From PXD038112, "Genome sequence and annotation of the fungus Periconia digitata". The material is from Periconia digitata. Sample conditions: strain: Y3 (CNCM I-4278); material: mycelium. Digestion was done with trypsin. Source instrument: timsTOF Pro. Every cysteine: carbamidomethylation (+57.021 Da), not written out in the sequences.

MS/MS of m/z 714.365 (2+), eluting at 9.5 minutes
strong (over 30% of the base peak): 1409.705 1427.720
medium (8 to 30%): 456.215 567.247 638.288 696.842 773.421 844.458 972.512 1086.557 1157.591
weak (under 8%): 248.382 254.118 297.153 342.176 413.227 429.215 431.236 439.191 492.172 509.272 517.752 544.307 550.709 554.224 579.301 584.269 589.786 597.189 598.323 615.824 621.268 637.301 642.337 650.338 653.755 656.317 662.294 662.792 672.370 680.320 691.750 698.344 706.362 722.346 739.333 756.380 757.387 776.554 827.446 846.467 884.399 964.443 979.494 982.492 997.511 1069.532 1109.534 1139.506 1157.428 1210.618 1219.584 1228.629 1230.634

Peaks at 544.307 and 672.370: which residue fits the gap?
The gap equals 128.063 and corresponds to glutamine (Q), which has a residue mass of 128.059.

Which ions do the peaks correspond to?
y3 +QQR = 431.236 | y4 +I = 544.307 | y5 +Q = 672.370 | y6 +T = 773.421 | y7 +A = 844.458 | y8 +Q = 972.512 | y9 +N = 1086.557 | y10 +A = 1157.591 | y10++ = 579.301 | y11 +A = 1228.629 | y12++ +A = 650.338 | b4 = 342.176 | b5 +N = 456.215 | b6 +Q = 584.269 | b10 = 997.511 | y7-NH3 = 827.446 | y9-NH3 = 1069.532 | y11-H2O = 1210.618 | b5-NH3 = 439.191 | b6-NH3 = 567.247 | b7-H2O = 637.301 | b7-NH3 = 638.288 | b8-NH3 = 739.333 | b10-H2O = 979.494 | prec = 1427.720

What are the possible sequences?
QAAANQATQIQQR [0.99]

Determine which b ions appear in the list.
b4, b5, b6 and b10.

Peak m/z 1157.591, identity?
That peak, m/z 1157.591, is y10: the last 10 residues (ANQATQIQQR), charge 1+.

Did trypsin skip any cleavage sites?
No missed cleavages.